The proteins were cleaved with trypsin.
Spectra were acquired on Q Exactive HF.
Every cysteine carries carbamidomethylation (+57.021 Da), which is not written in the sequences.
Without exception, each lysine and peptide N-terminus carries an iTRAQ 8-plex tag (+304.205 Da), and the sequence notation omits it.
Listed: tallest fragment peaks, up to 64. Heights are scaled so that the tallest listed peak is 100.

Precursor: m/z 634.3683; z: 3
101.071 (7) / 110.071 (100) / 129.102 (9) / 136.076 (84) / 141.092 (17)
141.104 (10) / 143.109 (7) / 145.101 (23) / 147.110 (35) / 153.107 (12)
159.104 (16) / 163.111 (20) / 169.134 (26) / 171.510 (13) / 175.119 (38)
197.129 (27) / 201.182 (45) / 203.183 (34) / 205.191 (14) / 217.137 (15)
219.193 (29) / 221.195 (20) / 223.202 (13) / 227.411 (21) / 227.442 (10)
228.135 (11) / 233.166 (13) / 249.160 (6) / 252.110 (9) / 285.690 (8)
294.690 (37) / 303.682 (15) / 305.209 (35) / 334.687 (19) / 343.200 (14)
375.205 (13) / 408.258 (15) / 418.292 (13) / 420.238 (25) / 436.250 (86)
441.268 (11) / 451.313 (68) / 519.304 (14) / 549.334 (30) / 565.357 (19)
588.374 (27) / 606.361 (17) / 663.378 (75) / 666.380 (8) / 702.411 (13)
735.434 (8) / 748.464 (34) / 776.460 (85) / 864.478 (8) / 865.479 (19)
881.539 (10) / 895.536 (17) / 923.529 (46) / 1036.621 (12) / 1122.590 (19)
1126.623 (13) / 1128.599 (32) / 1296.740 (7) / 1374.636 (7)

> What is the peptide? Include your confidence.
1. MIGGLFIYNHK - near certain, 99%

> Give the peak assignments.
451.313 = y1, 588.374 = y2, 294.690 = y2²⁺, 702.411 = y3, 865.479 = y4, 436.250 = b1, 549.334 = b2, 606.361 = b3, 663.378 = b4, 776.460 = b5, 923.529 = b6, 1036.621 = b7, 343.200 = y3-NH3²⁺, 408.258 = a1, 748.464 = a5, 895.536 = a6, 228.135 = int. IGG, 252.110 = int. NH, 110.071 = Imm-H, 136.076 = Imm-Y, 305.209 = tag ion

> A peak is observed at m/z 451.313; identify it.
The signal at m/z 451.313 is annotated y1: the last residue (K), charge 1+.

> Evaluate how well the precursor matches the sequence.
Referenced to the computed m/z of 634.3691, the error is -1.2 ppm.

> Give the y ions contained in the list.
y1, y2, y3 and y4.

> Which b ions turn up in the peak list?
b1, b2, b3, b4, b5, b6 and b7.